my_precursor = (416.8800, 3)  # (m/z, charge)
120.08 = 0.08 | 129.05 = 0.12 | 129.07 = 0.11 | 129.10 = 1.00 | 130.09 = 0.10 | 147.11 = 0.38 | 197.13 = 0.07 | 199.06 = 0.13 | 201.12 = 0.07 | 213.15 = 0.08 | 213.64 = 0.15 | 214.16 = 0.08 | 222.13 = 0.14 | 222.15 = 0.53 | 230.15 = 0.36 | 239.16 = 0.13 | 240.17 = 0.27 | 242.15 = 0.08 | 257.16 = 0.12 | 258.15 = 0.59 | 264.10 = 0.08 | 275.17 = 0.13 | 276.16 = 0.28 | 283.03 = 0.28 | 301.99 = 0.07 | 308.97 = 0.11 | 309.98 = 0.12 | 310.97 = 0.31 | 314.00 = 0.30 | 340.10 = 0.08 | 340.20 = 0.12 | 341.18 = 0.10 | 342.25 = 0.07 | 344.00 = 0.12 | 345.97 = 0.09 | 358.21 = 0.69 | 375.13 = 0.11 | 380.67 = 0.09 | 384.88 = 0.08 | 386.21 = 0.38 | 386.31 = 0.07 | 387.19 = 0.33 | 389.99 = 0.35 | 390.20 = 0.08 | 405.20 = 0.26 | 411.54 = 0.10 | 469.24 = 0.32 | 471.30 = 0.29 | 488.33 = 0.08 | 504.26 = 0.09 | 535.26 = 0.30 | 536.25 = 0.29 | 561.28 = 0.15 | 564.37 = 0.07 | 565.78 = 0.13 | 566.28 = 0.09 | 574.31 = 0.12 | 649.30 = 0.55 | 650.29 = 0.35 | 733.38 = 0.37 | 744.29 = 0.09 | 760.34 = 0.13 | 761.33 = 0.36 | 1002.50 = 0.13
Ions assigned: y(1) (147.11) | y(2) (275.17) | y(4) (535.26) | y(5) (650.29) | b(2) (230.15) | b(3) (358.21) | b(4) (471.30) | y(1)-H2O (129.10) | y(1)-NH3 (130.09) | y(2)-H2O (257.16) | y(2)-NH3 (258.15) | y(3)-H2O (386.21) | y(3)-NH3 (387.19) | y(6)-H2O (760.34) | y(6)-NH3 (761.33) | y(6)-H2O 2+ (380.67) | y(9)-NH3 2+ (565.78) | b(3)-H2O (340.20) | b(3)-NH3 (341.18) | QN(deam)M internal (375.13)
Suggested sequence: TKQIQN(deam)MEQK, 0.60 / TKQIQ(deam)NMEQK, 0.15 / TKQIQNMEQ(deam)K, 0.10
Source protein: Cilia- and flagella-associated protein 36 (CFAP36, Q96G28)
Organism: Homo sapiens
Observed mass: 1247.618 Da

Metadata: Biological source: Homo sapiens. The proteins were cleaved with trypsin. MS/MS fragmentation: HCD.